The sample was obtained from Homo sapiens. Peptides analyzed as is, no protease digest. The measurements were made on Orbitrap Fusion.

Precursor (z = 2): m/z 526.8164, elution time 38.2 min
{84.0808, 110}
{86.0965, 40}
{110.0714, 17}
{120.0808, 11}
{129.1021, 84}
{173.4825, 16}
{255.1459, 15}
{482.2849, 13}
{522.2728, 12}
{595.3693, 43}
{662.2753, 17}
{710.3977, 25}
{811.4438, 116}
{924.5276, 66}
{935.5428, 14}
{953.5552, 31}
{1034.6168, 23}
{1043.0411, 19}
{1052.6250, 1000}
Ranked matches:
#1 KLTDIARHV [very high, 99%]
PTMs: none
Error: +4.2 ppm
Share of listed intensity explained: 87%
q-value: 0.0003
Protein match: DIS3-like exonuclease 1 (DIS3L, Q8TF46)
Location: 631-639
Protein's organism: Homo sapiens
Order not fixed by the main ion series: A6-R7
Peak annotations:
- 84.0808: imm(K-NH3)
- 86.0965: imm(L/I)
- 110.0714: imm(H)
- 255.1459: y2
- 482.2849: y4
- 595.3693: y5
- 710.3977: y6
- 811.4438: y7
- 924.5276: y8
- 935.5428: b8
- 1052.6250: precursor